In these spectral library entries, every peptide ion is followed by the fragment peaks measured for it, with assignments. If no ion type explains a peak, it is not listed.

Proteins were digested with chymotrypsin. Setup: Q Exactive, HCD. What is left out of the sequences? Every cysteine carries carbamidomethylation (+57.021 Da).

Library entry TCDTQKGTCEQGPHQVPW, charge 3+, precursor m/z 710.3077
> 133.042	1.85 = immonium C(cam)
> 159.091	1.18 = immonium W
> 205.097	10.41 = y1+
> 230.112	1.04 = int(TQ)
> 234.090	3.79 = a2+
> 257.159	1.39 = int(QK)
> 262.084	12.71 = b2+
> 302.149	100.00 = y2+
> 363.177	1.23 = int(PHQ)
> 377.111	6.66 = b3+
> 401.217	1.27 = y3+
> 420.199	1.72 = int(QGPH)
> 460.148	1.88 = b4-H2O+
> 478.160	4.38 = b4+
> 606.221	3.48 = b5+
> 704.312	1.14 = prec-H2O+++
> 734.319	11.25 = b6+
> 791.336	1.88 = b7+
> 791.818	1.51 = b14-H2O++
> 792.320	1.96 = b14-NH3++
> 800.828	13.85 = b14++
> 820.418	1.14 = y7+
> 855.857	1.77 = b15-H2O++
> 856.343	7.71 = b15-NH3++
> 864.855	26.98 = b15++
> 892.384	5.27 = b8+
> 905.388	3.93 = b16-H2O++
> 914.390	15.77 = b16++
> 1014.430	1.16 = y17++
How sure: 0.99

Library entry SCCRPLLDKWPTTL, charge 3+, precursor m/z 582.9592
> 132.102	43.92 = y1+
> 159.092	71.79 = immonium W
> 199.108	30.37 = int(PT)
> 220.074	17.60 = a2+
> 233.149	86.13 = y2+
> 248.069	38.21 = b2+
> 331.131	33.09 = b5++
> 431.251	94.29 = y4+
> 564.203	35.92 = b4+
> 748.854	25.45 = b12-H2O++
> 750.402	100.00 = y12++
> 774.342	26.09 = b6+
> 887.422	33.52 = b7+
> 1002.440	27.03 = b8+
How sure: 0.99

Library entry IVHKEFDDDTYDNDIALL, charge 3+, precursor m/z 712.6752
> 132.101	14.75 = y1+
> 136.075	15.52 = immonium Y
> 157.133	11.62 = int(IA-CO)
> 185.128	16.64 = int(IA)
> 185.164	9.93 = a2+
> 217.082	2.04 = int(DT)
> 230.076	7.97 = int(DN)
> 245.185	31.30 = y2+
> 343.161	2.58 = int(NDI)
> 345.103	12.49 = int(DND)
> 350.218	11.88 = b3+
> 508.168	10.21 = int(YDND)
> 591.775	5.06 = b10-H2O++
> 600.777	4.93 = b10++
> 673.306	9.02 = b11-H2O++
> 682.310	11.21 = b11++
> 739.826	18.15 = b12++
> 796.843	4.60 = b13++
> 797.348	5.17 = b13++ isotope
> 845.354	10.88 = b14-H2O++
> 845.853	27.51 = b14-NH3++
> 854.358	100.00 = b14++
> 869.454	3.19 = b7+
> 902.395	4.60 = b15-NH3++
> 910.897	5.11 = b15++
> 911.406	10.30 = b15++ isotope
> 1099.507	8.75 = b9+
> 1183.536	3.10 = b10-NH3+
> 1200.544	3.66 = b10+
> 1201.550	3.95 = b10+ isotope
> 1363.600	3.97 = b11+
How sure: 0.99

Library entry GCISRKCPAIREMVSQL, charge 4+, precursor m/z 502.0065
> 132.101	58.25 = y1+
> 187.105	3.37 = int(VS)
> 190.063	7.95 = a2+
> 216.097	7.15 = int(SQ)
> 218.059	53.81 = b2+
> 243.133	47.24 = y2-NH3+
> 330.165	16.44 = y3-NH3+
> 431.703	46.14 = b7++
> 476.911	20.43 = b12+++
> 520.590	53.91 = b13+++
> 553.613	34.28 = b14+++
> 574.281	4.25 = b5+
> 582.623	42.04 = b15+++
> 625.314	7.73 = b16+++
> 698.367	5.14 = int(PAIREM)
> 702.371	16.96 = b6+
> 714.863	14.45 = b12++
> 715.371	15.83 = b12++ isotope
> 780.381	100.00 = b13++
> 829.433	5.33 = y14-NH3++
> 829.915	59.86 = b14++
> 862.398	7.90 = b7+
> 864.426	81.93 = b15-H2O++
> 873.437	25.59 = b15++
How sure: 0.99